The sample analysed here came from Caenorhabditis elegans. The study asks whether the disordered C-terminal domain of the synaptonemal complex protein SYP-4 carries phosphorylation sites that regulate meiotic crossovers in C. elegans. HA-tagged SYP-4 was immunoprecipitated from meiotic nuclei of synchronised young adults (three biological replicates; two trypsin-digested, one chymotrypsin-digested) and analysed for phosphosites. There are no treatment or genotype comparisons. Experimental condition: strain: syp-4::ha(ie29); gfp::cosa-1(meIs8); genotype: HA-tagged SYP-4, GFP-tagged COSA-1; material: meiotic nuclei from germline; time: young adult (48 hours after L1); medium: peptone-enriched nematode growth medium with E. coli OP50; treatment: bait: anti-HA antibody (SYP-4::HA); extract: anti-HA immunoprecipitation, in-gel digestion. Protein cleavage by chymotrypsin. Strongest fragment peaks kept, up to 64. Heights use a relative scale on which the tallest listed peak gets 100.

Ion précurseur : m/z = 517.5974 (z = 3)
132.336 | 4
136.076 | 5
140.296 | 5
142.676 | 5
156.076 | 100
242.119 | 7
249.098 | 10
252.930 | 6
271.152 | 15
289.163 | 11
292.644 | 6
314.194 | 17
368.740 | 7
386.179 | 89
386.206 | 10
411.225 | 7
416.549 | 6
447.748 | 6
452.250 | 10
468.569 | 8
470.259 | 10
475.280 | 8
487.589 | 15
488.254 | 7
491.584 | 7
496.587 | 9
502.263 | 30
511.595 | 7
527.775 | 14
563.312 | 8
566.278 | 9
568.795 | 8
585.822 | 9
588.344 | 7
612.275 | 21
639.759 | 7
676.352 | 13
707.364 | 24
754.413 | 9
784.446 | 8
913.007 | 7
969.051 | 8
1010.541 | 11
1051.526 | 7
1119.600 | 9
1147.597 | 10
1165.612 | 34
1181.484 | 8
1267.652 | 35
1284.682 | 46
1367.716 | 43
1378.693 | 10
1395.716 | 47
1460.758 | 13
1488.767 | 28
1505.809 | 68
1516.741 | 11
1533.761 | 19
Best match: GGRDPETGRKVNQH
Confidence: firm
Other contenders: none
Chemical formula: C62H103N25O22
Intensity explained: 48%
Protein's organism: Caenorhabditis elegans
Specificity: one end was not made by the enzyme
Order not shown by the fragments: G1-R3, T7-K10, V11-N12
Peaks accounted for:
156.076 y1
470.259 y8^2
1165.612 y10
271.152 b3
386.179 b4
242.119 b5^2
612.275 b6
527.775 b10^2
1267.652 b12
1395.716 b13
411.225 y7-NH3^2
1051.526 y9-NH3
1147.597 y10-H2O
568.795 b11-NH3^2
1378.693 b13-NH3
1367.716 a13
511.595 prec-H2O^3